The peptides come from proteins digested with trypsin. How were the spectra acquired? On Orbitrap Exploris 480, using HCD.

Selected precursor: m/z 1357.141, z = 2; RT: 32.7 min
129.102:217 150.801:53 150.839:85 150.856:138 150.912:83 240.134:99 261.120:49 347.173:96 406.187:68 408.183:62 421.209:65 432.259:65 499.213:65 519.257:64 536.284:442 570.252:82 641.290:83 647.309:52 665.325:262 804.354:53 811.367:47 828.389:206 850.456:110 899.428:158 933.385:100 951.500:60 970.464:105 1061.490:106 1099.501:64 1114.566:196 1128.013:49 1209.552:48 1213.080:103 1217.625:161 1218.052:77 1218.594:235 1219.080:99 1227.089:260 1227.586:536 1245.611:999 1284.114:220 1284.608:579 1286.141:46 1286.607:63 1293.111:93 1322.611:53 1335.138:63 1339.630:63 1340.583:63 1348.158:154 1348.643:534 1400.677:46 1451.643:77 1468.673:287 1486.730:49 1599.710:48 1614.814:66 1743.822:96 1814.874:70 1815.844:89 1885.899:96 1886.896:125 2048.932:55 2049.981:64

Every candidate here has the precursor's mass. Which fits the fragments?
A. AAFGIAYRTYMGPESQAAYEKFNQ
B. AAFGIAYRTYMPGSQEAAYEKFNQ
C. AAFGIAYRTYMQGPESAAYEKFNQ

The answer is B, AAFGIAYRTYMPGSQEAAYEKFNQ. For the b and y ions, the match counts are 20 for A, 23 for B and 20 for C.

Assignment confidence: very strong
Marked peaks:
261.120,y2
347.173,b4
408.183,y3
421.209,internal YEK
499.213,internal PGSQE
519.257,y4-NH3
536.284,y4
570.252,internal PGSQEA
647.309,y5-H2O
665.325,y5
811.367,y6-NH3
828.389,y6
850.456,b8
899.428,y7
951.500,b9
970.464,y8
1099.501,y9
1114.566,b10
1209.552,y10-H2O
1218.594,b22-NH3++
1227.089,b22++
1227.586,y10
1245.611,b11
1284.114,b23++
1284.608,b23++ M+1
1348.158,p-H2O++
1348.643,p-NH3++
1451.643,y13-NH3
1468.673,y13
1486.730,b14
1599.710,y14
1743.822,b16
1814.874,b17
1885.899,b18
1886.896,b18 M+1
2048.932,b19